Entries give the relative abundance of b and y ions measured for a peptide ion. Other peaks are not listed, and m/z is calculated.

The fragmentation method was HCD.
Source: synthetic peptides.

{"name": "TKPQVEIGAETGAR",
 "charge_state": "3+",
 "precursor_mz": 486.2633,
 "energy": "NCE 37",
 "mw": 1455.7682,
 "peaks": [[175.119, 3300, "y1"], [202.616, 299, "y4^2+"], [228.134, 185, "b4^2+"], [230.150, 1219, "b2"], [246.156, 580, "y2"], [277.668, 219, "b5^2+"], [303.178, 3889, "y3"], [342.190, 311, "b6^2+"], [404.225, 7851, "y4"], [427.243, 187, "b8^2+"], [533.268, 5092, "y5"], [554.330, 800, "b5"], [604.305, 2568, "y6"], [606.317, 217, "b12^2+"], [661.326, 9999, "y7"], [683.372, 2021, "b6"], [774.410, 2458, "y8"], [853.478, 474, "b8"], [903.453, 789, "y9"], [1002.521, 592, "y10"]]}

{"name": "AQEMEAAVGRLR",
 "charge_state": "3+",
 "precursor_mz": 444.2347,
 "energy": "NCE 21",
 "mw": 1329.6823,
 "peaks": [[175.119, 99, "y1"], [200.103, 1650, "b2"], [329.146, 258, "b3"], [371.738, 368, "y7^2+"], [436.259, 576, "y8^2+"], [501.779, 1878, "y9^2+"], [566.301, 9999, "y10^2+"], [630.330, 421, "y11^2+"]]}

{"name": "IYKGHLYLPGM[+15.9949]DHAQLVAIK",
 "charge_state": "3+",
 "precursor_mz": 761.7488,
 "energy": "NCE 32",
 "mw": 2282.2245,
 "peaks": [[147.113, 7348, "y1"], [260.197, 4465, "y2"], [277.155, 3091, "b2"], [331.234, 3818, "y3"], [440.274, 1697, "y8^2+"], [462.271, 1153, "b4"], [494.784, 1043, "b8^2+"], [599.330, 3501, "b5"], [648.342, 9999, "y12^2+"], [704.884, 1223, "y13^2+"], [712.414, 4167, "b6"], [742.482, 2622, "y7"], [786.416, 965, "y14^2+"], [806.901, 746, "b14^2+"], [870.930, 3440, "b15^2+"], [875.477, 3447, "b7"], [911.488, 732, "y16^2+"], [927.472, 2318, "b16^2+"], [939.998, 2052, "y17^2+"], [977.006, 2302, "b17^2+"], [988.561, 3427, "b8"], [994.568, 868, "y9"], [1012.525, 2278, "b18^2+"], [1295.678, 3095, "y12"]]}

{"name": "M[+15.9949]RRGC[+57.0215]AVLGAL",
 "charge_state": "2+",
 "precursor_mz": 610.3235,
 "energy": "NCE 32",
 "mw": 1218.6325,
 "peaks": [[132.102, 9999, "y1"], [203.139, 6298, "y2"], [260.160, 3610, "y3"], [373.245, 2457, "y4"], [374.671, 2458, "b6^2+"], [424.205, 3249, "b7^2+"], [480.747, 5156, "b8^2+"], [509.258, 2966, "b9^2+"], [536.806, 3000, "y10^2+"], [544.776, 9643, "b10^2+"], [916.503, 2224, "y9"]]}

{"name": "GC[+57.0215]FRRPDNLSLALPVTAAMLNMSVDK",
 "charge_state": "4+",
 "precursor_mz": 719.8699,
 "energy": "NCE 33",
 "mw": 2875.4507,
 "peaks": [[147.113, 1020, "y1"], [262.140, 648, "y2"], [361.208, 413, "y3"], [445.208, 369, "b7^2+"], [448.240, 729, "y4"], [463.235, 343, "b12^3+"], [533.280, 319, "b14^3+"], [579.281, 463, "y5"], [602.288, 335, "b10^2+"], [658.830, 518, "b11^2+"], [693.324, 1542, "y6"], [694.349, 4152, "b12^2+"], [750.891, 9999, "b13^2+"], [799.417, 505, "b14^2+"], [806.408, 1787, "y7"], [848.951, 1784, "b15^2+"], [899.475, 668, "b16^2+"], [934.994, 378, "b17^2+"], [937.448, 1241, "y8"], [970.512, 1350, "b18^2+"], [1008.485, 1180, "y9"], [1079.522, 720, "y10"], [1100.571, 697, "y21^2+"], [1180.570, 969, "y11"]]}

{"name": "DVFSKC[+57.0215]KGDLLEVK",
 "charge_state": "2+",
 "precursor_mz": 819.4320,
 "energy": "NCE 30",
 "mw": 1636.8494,
 "peaks": [[147.113, 9355, "y1"], [215.103, 6489, "b2"], [246.181, 9999, "y2"], [362.171, 3176, "b3"], [375.224, 3469, "y3"], [449.203, 2336, "b4"], [488.308, 1450, "y4"], [595.334, 3723, "y10^2+"], [601.392, 3906, "y5"], [638.850, 6083, "y11^2+"], [696.845, 4599, "b12^2+"], [712.384, 9501, "y12^2+"], [737.329, 2697, "b6"], [746.379, 3491, "b13^2+"], [761.919, 5058, "y13^2+"], [773.440, 4091, "y7"], [865.424, 1715, "b7"], [901.535, 2517, "y8"], [1037.472, 2907, "b9"], [1061.566, 6254, "y9"], [1150.556, 1929, "b10"], [1189.661, 1642, "y10"], [1263.640, 1627, "b11"], [1276.693, 3091, "y11"], [1392.683, 2285, "b12"], [1423.761, 1229, "y12"]]}

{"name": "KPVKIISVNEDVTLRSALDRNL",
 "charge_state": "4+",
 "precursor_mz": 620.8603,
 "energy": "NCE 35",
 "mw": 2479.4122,
 "peaks": [[132.102, 8073, "y1"], [226.155, 793, "b2"], [325.223, 2661, "b3"], [402.246, 2530, "y3"], [566.402, 1416, "b5"], [579.833, 3380, "y10^2+"], [612.353, 4121, "b11^2+"], [629.367, 6053, "y11^2+"], [686.881, 6841, "y12^2+"], [701.394, 1526, "y6"], [751.402, 6246, "y13^2+"], [788.426, 2544, "y7"], [808.424, 9999, "y14^2+"], [857.958, 2496, "y15^2+"], [901.474, 5073, "y16^2+"], [958.016, 2284, "y17^2+"], [1014.558, 1558, "y18^2+"]]}

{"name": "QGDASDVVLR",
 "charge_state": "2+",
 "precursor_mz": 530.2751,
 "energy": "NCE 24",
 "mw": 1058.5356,
 "peaks": [[175.119, 1824, "y1"], [186.087, 317, "b2"], [288.203, 2668, "y2"], [301.114, 1534, "b3"], [344.703, 72, "y6^2+"], [372.151, 1023, "b4"], [380.222, 91, "y7^2+"], [387.271, 4406, "y3"], [437.735, 209, "y8^2+"], [459.183, 223, "b5"], [486.340, 2273, "y4"], [574.210, 114, "b6"], [601.367, 5488, "y5"], [673.279, 135, "b7"], [688.399, 9999, "y6"], [759.436, 3071, "y7"], [772.347, 108, "b8"], [874.463, 222, "y8"], [885.431, 64, "b9"], [931.484, 129, "y9"]]}

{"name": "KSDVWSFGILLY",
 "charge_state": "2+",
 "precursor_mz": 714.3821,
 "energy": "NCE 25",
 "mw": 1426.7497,
 "peaks": [[182.081, 2074, "y1"], [295.165, 4094, "y2"], [408.249, 481, "y3"], [430.230, 1084, "b4"], [510.761, 1113, "b9^2+"], [567.303, 1930, "b10^2+"], [616.309, 421, "b5"], [623.845, 614, "b11^2+"], [703.341, 507, "b6"], [907.431, 1528, "b8"], [998.535, 564, "y8"], [1020.515, 7826, "b9"], [1133.599, 9999, "b10"], [1246.683, 1860, "b11"]]}

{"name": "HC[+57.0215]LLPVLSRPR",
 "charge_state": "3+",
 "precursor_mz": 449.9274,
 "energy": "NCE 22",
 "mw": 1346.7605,
 "peaks": [[175.119, 100, "y1"], [262.636, 55, "b4^2+"], [272.172, 183, "y2"], [298.097, 1869, "b2"], [311.163, 422, "b5^2+"], [314.698, 55, "y5^2+"], [360.697, 72, "b6^2+"], [411.181, 275, "b3"], [412.759, 987, "y7^2+"], [469.301, 1081, "y8^2+"], [515.305, 184, "y4"], [524.265, 552, "b4"], [525.843, 5976, "y9^2+"], [538.805, 159, "b9^2+"], [587.332, 123, "b10^2+"], [605.858, 9999, "y10^2+"], [720.386, 251, "b6"], [824.510, 150, "y7"]]}